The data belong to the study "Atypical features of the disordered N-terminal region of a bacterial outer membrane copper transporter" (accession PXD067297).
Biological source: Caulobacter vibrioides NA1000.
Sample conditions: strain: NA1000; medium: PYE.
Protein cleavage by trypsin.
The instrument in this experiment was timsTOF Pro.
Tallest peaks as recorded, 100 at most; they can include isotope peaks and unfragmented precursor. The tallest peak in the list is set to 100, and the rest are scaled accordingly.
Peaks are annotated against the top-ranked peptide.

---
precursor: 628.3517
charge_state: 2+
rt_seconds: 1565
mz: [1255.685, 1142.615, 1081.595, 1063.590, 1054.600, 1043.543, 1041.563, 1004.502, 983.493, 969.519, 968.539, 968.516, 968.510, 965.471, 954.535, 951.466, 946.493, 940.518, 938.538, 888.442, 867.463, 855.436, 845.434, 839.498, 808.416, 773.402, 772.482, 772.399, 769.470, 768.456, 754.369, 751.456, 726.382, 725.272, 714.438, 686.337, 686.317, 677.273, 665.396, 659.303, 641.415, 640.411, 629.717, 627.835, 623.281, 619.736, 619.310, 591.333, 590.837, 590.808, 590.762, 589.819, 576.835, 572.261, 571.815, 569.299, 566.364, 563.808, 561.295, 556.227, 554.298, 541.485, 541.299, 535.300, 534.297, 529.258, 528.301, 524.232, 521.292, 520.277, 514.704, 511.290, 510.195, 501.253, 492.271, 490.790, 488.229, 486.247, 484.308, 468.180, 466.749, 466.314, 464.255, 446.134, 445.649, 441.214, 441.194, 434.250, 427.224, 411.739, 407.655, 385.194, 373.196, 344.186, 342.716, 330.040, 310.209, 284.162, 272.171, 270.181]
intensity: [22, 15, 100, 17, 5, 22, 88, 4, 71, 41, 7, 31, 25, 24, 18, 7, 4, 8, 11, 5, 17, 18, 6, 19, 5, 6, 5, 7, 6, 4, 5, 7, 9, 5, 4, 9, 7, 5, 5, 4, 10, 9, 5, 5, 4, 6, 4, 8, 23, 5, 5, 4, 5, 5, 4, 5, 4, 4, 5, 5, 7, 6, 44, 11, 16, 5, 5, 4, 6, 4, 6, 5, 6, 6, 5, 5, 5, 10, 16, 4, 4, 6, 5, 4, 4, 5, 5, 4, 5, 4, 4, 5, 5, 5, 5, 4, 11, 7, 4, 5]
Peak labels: 484.31 y5, 640.41 y6, 768.46 y7, 839.50 y8, 954.54 y9, 1041.56 y10, 521.29 y10(2+), 1142.62 y11, 571.82 y11(2+), 488.23 b5, 772.40 b7, 968.52 b9, 1081.60 b10, 541.30 b10(2+), 590.84 b11(2+), 270.18 y3-H2O, 751.46 y7-NH3, 411.74 y8-NH3(2+), 284.16 b3-H2O, 754.37 b7-H2O, 1063.59 b10-H2O, 940.52 a9, 466.31 internal RPVL, 773.40 b7+i
Sequences that fit: {"ITSDAQRPVLVG": "high, 99%"}
Modified residues: none | Formula: C54H94N16O18 | Monoisotopic mass: 1254.6932 Da | Precursor error: -3.5 ppm | Bond coverage: 10 of 11 | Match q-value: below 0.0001 | Cleavage: one end was not made by the enzyme